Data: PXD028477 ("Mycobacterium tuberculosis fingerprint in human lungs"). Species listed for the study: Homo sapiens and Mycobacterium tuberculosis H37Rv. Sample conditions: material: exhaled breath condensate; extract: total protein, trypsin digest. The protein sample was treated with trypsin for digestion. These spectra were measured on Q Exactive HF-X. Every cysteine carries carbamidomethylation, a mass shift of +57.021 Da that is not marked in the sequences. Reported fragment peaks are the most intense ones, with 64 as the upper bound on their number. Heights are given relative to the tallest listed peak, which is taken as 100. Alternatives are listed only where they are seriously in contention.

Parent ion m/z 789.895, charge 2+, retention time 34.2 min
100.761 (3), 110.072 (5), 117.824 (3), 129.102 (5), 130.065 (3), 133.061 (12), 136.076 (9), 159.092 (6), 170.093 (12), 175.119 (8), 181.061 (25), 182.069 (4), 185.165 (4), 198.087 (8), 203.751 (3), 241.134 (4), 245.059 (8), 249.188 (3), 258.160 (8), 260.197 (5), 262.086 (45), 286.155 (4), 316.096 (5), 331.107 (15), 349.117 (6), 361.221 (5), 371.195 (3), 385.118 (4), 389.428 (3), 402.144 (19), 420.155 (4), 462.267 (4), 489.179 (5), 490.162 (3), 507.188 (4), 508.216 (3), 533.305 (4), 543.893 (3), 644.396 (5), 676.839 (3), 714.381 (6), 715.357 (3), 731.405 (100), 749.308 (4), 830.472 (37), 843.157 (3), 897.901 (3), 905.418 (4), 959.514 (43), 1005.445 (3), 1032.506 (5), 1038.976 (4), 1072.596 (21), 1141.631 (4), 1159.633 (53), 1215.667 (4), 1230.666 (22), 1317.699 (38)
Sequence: NM(ox)SASLEVPTATSVR - firm
Modified residues: oxidation on M2; Molecular formula: C64H111N19O25S; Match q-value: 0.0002; Source protein: Multifunctional 2-oxoglutarate metabolism enzyme (kgd, P9WIS5); Position in protein: 117-131; Protein's organism: Mycobacterium tuberculosis; Measured neutral mass: 1577.775 Da; Order taken from the database: N1-M2, P9-T10, S13-V14
Annotated peaks:
mz,ion
175.12,y1+
198.09,b2-CH4SO+
245.06,b2-NH3+
262.09,b2+
331.11,b3-H2O+
349.12,b3+
361.22,y3+
371.20,int(PTAT)
402.14,b4-H2O+
420.16,b4+
462.27,y4+
489.18,b5-H2O+
490.16,b5-NH3+
507.19,b5+
533.31,y5+
714.38,y7-NH3+
731.41,y7+
749.31,b7+
830.47,y8+
959.51,y9+
1072.60,y10+
1141.63,y11-H2O+
1159.63,y11+
1230.67,y12+
1317.70,y13+